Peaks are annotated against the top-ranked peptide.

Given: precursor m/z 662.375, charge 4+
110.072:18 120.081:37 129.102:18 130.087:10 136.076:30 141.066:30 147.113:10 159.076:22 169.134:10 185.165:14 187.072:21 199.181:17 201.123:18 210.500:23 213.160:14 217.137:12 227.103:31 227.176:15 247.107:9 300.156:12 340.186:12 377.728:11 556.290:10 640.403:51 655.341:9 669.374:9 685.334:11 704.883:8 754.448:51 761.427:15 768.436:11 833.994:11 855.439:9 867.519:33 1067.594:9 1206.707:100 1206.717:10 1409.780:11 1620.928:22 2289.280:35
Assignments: 1067.594 is b10; 704.883 is b13++; 761.427 is b14++; 110.072 is imm. H; 120.081 is imm. F
Possible peptides:
1. TPLTSIHGFIEVLLRGAALQPEQR: low, 60%
Measured neutral mass: 2645.471 Da

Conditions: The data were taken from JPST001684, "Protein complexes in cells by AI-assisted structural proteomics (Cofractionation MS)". The biological source of the sample is Bacillus subtilis subsp. subtilis str. 168. The sample: strain: 168. Digested with trypsin. Data were collected on Q Exactive.